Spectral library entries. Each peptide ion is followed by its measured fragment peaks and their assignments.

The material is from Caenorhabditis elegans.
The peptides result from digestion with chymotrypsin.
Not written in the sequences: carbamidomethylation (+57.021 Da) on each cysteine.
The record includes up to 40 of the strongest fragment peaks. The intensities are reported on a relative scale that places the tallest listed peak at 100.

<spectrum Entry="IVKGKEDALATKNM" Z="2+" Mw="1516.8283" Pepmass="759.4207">
<Mz>129.102 185.165 186.124 212.139 228.171 230.150 247.075 264.102 283.177 314.219 392.197 493.246 558.291 564.284 614.316 629.327 637.405 685.352 742.412 748.405 786.402 813.450 841.481 896.487 912.516 914.499 954.564 1010.530 1013.567 1025.602 1042.590 1108.642 1126.653 1138.625 1156.637 1160.566 1177.591 1288.663 1305.688 1368.789</Mz>
<intensity>100 44 6 7 9 27 10 14 6 11 17 11 6 7 8 8 5 8 22 6 7 25 12 12 8 26 15 7 6 21 10 7 14 7 15 7 18 5 30 9</intensity>
<annotation>"" "a2" "int. KG" "int. TK-H2O" "int. VK" "int. TK" "y2-NH3" "y2" "" "int. KGK" "y3" "y4" "" "y5" "" "" "b6-H2O" "" "" "y7" "" "" "b8" "" "" "" "b9" "" "" "b10" "" "b11-H2O" "b11" "" "" "y11-NH3" "y11" "y12-NH3" "y12" "b13"</annotation>
</spectrum>
Chance of being right: 99%